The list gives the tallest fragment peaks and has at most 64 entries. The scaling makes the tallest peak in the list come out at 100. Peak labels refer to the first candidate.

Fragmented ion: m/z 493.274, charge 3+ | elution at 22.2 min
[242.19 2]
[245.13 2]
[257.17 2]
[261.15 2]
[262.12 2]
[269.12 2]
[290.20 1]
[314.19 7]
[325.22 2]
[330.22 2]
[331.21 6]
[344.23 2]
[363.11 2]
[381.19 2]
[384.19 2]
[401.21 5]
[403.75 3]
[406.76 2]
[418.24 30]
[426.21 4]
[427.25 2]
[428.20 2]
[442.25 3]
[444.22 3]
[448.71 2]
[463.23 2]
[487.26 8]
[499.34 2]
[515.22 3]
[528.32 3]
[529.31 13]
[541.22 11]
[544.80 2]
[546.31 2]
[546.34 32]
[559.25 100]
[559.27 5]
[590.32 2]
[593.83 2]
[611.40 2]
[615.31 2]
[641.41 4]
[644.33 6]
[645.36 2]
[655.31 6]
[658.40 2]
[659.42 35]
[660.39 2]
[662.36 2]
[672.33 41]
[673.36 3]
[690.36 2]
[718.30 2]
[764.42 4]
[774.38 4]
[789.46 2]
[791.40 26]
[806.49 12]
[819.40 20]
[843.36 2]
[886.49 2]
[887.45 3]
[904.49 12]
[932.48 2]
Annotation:
b5: 559.25
b6: 672.33
y6: 659.42
y5: 546.34
y4: 418.24
a7: 791.40
b7: 819.40
y5-NH3: 529.31
a8: 904.49
y7: 806.49
y3: 331.21
y4-NH3: 401.21
y6-H2O: 641.41
b4-H2O: 426.21
b4: 444.22
y5-H2O: 528.32
y7++: 403.75
b8: 932.48
y7-NH3: 789.46
LK internal: 242.19
b2-NH3: 269.12
Top hit: REGTDLFLKSGVR
Conf.: near certain
Competing matches: none
Elemental formula: C64H108N20O20
Monoisotopic mass: 1476.8049 Da
Matched intensity: 75%
From protein: Small ribosomal subunit protein uS4 (rpsD, P0A7W0)
Protein positions: 14-26
Observed mass: 1476.800 Da
Order not fixed by the main ion series: R1-T4, G11-R13

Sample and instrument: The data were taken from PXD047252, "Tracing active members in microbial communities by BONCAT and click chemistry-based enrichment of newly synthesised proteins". Organisms in this study: Saccharomyces cerevisiae and Escherichia coli str. K-12 substr. W3110. The study develops a workflow to enrich newly synthesised proteins labelled by BONCAT (azidohomoalanine) using click chemistry and streptavidin affinity capture for metaproteomics. It was tested on a mixture of AHA-labelled E. coli shifted from glucose to lactose and unlabelled yeast. It was then applied to a laboratory biogas reactor community shifted from glucose to ethanol. Sample conditions: extract: newly synthesised protein eluate (amino acid-blocked streptavidin beads). Cleavage enzyme: trypsin. MS instrument: Bruker Daltonics timsTOF series.